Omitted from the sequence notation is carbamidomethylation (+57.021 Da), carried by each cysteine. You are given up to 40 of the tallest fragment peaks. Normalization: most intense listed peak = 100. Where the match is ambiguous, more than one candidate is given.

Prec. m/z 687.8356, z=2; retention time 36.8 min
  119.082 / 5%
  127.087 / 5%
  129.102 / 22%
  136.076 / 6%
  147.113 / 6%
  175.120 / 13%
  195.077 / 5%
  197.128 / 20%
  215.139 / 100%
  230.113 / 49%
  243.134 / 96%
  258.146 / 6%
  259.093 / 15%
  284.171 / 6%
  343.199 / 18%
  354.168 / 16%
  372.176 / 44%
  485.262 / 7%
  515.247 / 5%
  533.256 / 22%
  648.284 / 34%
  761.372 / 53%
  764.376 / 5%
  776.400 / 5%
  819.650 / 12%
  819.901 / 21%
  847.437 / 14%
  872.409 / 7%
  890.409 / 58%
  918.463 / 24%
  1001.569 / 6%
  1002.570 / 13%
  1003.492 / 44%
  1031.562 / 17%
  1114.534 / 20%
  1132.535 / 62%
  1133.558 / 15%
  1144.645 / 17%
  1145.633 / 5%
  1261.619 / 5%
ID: LEELELDEQQ[+0.9840]K
Confidence: likely
Other contenders: LEELELDEQ[+0.9840]QK [long shot]
From protein: Dual specificity mitogen-activated protein kinase kinase 2 (MAP2K2, P36507) | Protein's organism: Homo sapiens
Matched peaks for the leading candidate: 147.11 -> y1, 533.26 -> y4, 648.28 -> y5, 761.37 -> y6, 890.41 -> y7, 1003.49 -> y8, 1132.54 -> y9, 243.13 -> b2, 372.18 -> b3, 485.26 -> b4, 129.10 -> y1-H2O, 258.15 -> y2-H2O, 515.25 -> y4-H2O, 1114.53 -> y9-H2O, 354.17 -> b3-H2O, 215.14 -> a2, 259.09 -> internal EE

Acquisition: Taxon: Homo sapiens. Protein digestion was performed with trypsin. For these spectra the fragmentation method was HCD.